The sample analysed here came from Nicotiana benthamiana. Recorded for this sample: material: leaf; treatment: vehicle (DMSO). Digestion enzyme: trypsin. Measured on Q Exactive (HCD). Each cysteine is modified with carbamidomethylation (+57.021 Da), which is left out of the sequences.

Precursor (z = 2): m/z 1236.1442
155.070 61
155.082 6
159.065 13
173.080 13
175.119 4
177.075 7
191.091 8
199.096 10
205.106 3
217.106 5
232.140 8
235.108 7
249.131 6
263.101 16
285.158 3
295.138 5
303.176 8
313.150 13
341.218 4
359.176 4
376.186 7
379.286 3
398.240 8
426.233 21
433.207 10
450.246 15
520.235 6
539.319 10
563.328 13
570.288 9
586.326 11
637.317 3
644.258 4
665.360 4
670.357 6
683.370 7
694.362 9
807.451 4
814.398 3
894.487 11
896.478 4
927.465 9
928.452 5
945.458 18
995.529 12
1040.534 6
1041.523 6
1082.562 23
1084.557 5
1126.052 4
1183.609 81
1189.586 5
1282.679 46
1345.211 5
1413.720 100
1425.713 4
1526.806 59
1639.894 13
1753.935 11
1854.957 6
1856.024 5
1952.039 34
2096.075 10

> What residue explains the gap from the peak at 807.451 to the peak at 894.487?
Spacing 87.036 -> serine (S), residue mass 87.032.

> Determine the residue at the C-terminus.
R, arginine.

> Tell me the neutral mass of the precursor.
Applying (m/z − 1.00728) × 2 yields 2470.274 Da.

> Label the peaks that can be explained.
- 175.119: y1
- 232.140: y2
- 235.108: a2
- 263.101: b2
- 295.138: PTN-H2O internal
- 303.176: y3
- 313.150: PTN internal
- 341.218: NLI internal
- 376.186: b3
- 426.233: PTNL internal
- 433.207: b4
- 450.246: y4
- 520.235: b5
- 539.319: PTNLI internal
- 563.328: y5
- 670.357: PTNLIM internal
- 694.362: y6
- 807.451: y7
- 894.487: y8
- 927.465: b9-H2O
- 928.452: b9-NH3
- 945.458: b9
- 995.529: y9
- 1040.534: b10-H2O
- 1041.523: b10-NH3
- 1082.562: y10
- 1183.609: y11
- 1189.586: b11
- 1282.679: y12
- 1413.720: y13
- 1526.806: y14
- 1639.894: y15
- 1753.935: y16
- 1854.957: y17
- 1952.039: y18
- 2096.075: y20

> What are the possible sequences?
DFIGSPTNLIMVTSTSLMLFAGR [0.99]